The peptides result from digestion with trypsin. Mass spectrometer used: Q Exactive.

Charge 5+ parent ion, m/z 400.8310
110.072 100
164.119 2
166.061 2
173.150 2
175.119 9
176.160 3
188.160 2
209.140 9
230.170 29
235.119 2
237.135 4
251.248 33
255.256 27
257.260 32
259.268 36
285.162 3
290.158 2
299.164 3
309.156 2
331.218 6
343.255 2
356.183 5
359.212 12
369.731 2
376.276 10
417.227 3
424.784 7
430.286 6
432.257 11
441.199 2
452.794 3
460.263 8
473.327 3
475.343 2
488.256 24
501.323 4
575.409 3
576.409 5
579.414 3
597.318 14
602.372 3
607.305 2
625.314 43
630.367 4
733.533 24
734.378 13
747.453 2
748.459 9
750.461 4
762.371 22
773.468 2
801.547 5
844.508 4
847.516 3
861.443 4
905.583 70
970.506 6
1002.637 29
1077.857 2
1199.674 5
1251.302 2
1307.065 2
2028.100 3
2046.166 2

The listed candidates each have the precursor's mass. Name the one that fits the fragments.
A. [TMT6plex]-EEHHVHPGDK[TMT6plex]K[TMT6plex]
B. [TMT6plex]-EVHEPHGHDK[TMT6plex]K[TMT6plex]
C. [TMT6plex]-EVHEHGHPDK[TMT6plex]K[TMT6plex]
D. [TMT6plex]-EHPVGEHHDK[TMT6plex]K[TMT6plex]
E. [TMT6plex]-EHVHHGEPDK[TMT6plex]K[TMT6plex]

A fits best. How many b and y ions does each candidate match? 10 for A, 4 for B, 5 for C, 4 for D and 4 for E.

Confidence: secure, 99%
Identified fragments: y(1) = 376.276 | y(2) = 733.533 | y(3)(2+) = 424.784 | y(4) = 905.583 | y(5) = 1002.637 | b(1) = 359.212 | b(2) = 488.256 | b(3) = 625.314 | b(4) = 762.371 | b(5) = 861.443 | b(3)-18 = 607.305 | a(1) = 331.218 | a(2) = 460.263 | a(3) = 597.318 | a(4) = 734.378 | int. HV-28 = 209.140 | int. HP = 235.119 | int. HV = 237.135 | imm. H = 110.072 | whole tag = 230.170